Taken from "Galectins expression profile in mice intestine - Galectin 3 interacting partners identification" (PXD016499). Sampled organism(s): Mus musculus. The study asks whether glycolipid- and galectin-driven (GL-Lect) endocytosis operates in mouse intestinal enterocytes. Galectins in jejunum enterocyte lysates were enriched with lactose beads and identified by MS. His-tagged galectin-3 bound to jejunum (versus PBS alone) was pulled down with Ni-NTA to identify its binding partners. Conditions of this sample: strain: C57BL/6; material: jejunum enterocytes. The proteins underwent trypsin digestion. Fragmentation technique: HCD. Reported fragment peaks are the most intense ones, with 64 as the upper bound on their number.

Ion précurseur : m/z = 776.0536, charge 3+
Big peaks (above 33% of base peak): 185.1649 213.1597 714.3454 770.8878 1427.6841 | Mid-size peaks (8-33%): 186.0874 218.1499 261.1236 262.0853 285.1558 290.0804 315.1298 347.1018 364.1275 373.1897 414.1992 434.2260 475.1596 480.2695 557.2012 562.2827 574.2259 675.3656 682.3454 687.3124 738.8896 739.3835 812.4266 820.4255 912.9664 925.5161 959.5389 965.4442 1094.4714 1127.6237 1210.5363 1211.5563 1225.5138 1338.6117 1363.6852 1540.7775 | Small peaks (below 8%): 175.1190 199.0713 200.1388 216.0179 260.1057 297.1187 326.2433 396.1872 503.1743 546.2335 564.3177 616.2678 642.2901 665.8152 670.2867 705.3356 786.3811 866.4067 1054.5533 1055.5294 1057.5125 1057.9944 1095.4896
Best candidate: LVC(+57.02)EGQVLPEM(+15.99)EIHLQTDAK (99%)
Modifications: carbamidomethylation on C3 and oxidation on M11 | Chemical formula: C99H164N26O34S2 | Theoretical neutral mass: 2325.1345 Da | Precursor error: +1.9 ppm | Matched intensity: 75% | Bond coverage: 14 of 19 | Source protein: Heat shock protein 75 kDa, mitochondrial (Trap1, Q9CQN1) | Protein positions: 133-152 | Taxon: Mus musculus | Observed mass: 2325.139 Da
Peaks accounted for: 185.16 -> a2, 186.09 -> int. GQ, 200.14 -> y2-H2O, 213.16 -> b2, 218.15 -> y2, 260.11 -> int. VC(+57.02), 262.09 -> int. C(+57.02)E-CO, 285.16 -> int. GQV, 290.08 -> int. C(+57.02)E, 297.12 -> int. EGQ-H2O, 315.13 -> int. EGQ, 347.10 -> int. C(+57.02)EG, 373.19 -> b3, 414.20 -> int. EGQV, 434.23 -> y4, 475.16 -> int. C(+57.02)EGQ, 562.28 -> y5, 616.27 -> int. PEM(+15.99)EI, 665.82 -> y11 2+, 670.29 -> b6-NH3, 675.37 -> y6, 682.35 -> y12-CH4SO 2+, 687.31 -> b6, 705.34 -> y12-H2O 2+, 714.35 -> y12 2+, 738.89 -> y13-CH4SO 2+, 770.89 -> y13 2+, 786.38 -> b7, 812.43 -> y7, 820.43 -> y14 2+, 912.97 -> y16 2+, 925.52 -> y8, 1054.55 -> y9, 1363.69 -> y12-CH4SO, 1427.68 -> y12, 1540.78 -> y13